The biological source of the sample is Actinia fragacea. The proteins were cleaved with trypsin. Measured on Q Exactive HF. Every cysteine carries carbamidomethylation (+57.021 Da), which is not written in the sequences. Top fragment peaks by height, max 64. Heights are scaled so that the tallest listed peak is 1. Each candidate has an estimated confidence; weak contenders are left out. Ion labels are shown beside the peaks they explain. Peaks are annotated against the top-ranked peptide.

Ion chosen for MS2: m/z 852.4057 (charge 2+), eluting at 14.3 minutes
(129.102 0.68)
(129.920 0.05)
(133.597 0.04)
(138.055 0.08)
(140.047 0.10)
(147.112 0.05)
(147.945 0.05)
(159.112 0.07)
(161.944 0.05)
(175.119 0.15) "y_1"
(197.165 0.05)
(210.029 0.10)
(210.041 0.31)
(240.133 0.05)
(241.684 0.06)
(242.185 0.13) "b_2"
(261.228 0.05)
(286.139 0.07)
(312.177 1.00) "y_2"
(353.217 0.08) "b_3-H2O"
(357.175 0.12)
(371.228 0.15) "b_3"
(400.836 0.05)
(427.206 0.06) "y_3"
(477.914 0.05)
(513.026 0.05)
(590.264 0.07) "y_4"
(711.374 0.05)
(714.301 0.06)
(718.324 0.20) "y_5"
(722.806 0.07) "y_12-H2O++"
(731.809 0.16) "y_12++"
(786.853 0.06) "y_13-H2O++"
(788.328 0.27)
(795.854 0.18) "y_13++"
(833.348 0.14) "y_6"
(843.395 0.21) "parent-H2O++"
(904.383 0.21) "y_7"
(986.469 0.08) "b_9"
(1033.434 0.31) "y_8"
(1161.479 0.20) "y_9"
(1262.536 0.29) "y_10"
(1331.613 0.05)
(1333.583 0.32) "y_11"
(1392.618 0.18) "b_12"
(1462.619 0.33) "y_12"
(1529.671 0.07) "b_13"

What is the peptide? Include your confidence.
LKEATQEADQYDHR [0.99]

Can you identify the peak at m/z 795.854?
mz=795.854; ion=y_13++; description=the last 13 residues (KEATQEADQYDHR), charge 2+